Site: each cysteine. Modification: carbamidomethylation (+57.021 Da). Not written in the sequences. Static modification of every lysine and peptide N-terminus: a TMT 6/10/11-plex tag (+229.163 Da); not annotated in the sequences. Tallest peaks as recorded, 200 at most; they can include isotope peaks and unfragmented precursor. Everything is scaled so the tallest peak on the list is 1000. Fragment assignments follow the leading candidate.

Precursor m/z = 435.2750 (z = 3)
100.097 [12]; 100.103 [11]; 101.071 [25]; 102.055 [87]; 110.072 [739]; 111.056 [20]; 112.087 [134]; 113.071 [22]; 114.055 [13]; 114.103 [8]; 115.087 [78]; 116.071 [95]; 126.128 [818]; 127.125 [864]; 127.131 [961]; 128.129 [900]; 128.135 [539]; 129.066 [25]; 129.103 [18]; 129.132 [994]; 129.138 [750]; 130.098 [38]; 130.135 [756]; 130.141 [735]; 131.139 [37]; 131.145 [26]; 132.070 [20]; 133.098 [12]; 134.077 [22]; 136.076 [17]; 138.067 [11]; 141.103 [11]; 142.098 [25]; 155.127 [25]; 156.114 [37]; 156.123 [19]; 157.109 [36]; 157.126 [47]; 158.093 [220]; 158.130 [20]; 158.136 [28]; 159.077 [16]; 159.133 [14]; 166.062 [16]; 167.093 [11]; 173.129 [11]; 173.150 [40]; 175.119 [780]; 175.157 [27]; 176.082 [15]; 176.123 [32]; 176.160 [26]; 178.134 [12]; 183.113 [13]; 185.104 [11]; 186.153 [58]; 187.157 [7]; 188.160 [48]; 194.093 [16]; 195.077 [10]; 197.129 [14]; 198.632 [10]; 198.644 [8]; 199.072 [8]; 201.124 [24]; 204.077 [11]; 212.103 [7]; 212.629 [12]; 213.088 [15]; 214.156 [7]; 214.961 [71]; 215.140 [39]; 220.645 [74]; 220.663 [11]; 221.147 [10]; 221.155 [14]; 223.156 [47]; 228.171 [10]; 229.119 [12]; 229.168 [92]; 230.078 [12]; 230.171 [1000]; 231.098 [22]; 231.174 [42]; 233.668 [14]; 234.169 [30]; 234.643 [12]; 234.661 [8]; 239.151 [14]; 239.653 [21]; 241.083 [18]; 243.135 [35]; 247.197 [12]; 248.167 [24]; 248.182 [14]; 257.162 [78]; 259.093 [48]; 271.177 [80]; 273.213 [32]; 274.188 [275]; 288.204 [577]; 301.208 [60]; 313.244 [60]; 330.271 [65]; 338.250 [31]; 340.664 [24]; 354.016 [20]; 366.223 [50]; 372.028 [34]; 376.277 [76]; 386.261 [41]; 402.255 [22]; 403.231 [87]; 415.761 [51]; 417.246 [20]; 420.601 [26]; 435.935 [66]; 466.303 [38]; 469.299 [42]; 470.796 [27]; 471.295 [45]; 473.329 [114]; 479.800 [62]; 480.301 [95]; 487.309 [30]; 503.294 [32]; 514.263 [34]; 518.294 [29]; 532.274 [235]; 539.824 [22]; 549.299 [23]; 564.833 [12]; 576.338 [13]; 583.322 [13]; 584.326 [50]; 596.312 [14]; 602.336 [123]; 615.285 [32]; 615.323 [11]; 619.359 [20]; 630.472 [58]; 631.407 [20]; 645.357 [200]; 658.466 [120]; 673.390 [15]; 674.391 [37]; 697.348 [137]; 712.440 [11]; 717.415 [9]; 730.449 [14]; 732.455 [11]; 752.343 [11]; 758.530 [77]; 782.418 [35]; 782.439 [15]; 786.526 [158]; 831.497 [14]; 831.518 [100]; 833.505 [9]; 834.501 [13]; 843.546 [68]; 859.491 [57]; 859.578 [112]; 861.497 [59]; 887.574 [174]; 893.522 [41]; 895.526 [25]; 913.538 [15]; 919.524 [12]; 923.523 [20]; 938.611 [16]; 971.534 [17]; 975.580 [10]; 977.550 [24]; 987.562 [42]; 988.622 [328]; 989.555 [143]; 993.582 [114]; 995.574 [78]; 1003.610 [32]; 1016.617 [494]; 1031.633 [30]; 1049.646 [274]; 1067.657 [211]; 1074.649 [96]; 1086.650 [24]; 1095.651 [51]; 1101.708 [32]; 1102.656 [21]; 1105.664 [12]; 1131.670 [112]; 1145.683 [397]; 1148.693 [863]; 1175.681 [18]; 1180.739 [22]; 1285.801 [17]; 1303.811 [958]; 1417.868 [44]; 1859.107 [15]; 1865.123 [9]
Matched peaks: y1 = 175.12 | y2 = 288.20 | y3 = 417.25 | y4 = 518.29 | y6 = 1003.61 | b1 = 301.21 | b2 = 658.47 | b3 = 786.53 | b4 = 887.57 | b5 = 1016.62 | y1-H2O = 157.11 | y1-NH3 = 158.09 | y2-NH3 = 271.18 | a1 = 273.21 | a2 = 630.47 | a3 = 758.53 | a4 = 859.58 | a5 = 988.62 | precursor = 1303.81 | imm. Q = 101.07 | imm. E = 102.06 | imm. R-NH3 = 112.09 | tag ion = 230.17 | reporter ion = 126.13 | reporter ion = 127.13 | reporter ion = 127.13 | reporter ion = 128.13 | reporter ion = 128.14 | reporter ion = 129.13 | reporter ion = 129.14 | reporter ion = 130.14 | reporter ion = 130.14 | reporter ion = 131.14 | reporter ion = 131.15 | y1 isotope = 176.12 | tag ion isotope = 231.17
Best match: AKQTELR
Assignment confidence: 99%
Theoretical neutral mass: 1302.8025 Da
Bonds covered: 6 of 6

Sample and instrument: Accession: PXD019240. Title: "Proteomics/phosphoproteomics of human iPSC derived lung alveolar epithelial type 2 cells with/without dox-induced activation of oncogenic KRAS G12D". The biological source of the sample is Homo sapiens. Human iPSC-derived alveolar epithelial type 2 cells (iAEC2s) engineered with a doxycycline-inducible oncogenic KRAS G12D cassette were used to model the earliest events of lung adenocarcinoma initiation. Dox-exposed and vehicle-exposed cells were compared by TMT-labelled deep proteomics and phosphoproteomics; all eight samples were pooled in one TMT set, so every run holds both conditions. Recorded for this sample: strain: iPSC line with NKX2-1 GFP and SFTPC tdTomato reporters; material: iPSC-derived alveolar epithelial type 2 cells; genotype: doxycycline-inducible KRAS G12D in AAVS1; extract: whole proteome; tmt mix: doxycycline vs vehicle. Digest: trypsin. Spectrometer: Q Exactive HF-X. These are deconvoluted peaks, so an ion of higher charge, the precursor included, can appear at its 1+ m/z.